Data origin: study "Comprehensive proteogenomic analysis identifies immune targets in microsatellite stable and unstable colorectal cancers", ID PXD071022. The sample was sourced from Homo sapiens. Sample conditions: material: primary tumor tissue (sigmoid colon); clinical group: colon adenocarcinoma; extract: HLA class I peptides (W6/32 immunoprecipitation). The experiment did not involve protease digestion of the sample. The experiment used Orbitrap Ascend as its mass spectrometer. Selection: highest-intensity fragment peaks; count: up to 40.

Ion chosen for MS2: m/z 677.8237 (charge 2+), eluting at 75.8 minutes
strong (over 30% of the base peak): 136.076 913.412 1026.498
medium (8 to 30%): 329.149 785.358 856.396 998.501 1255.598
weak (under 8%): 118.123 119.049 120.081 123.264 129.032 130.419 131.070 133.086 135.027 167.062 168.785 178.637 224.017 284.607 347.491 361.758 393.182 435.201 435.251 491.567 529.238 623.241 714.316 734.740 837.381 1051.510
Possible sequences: {"REQDANAAGLYF": "secure"}
Theoretical neutral mass: 1353.6313 Da
Precursor error: +1.1 ppm
Bonds covered: 6 of 11
Protein's organism: Homo sapiens
Order taken from the database: R1-D4, A5-N6, Y11-F12
Annotated peaks: 329.149 [y_2] | 529.238 [b_4] | 714.316 [b_6] | 785.358 [b_7] | 393.182 [b_7^2] | 856.396 [b_8] | 913.412 [b_9] | 1026.498 [b_10] | 998.501 [a_10] | 120.081 [imm. F] | 136.076 [imm. Y]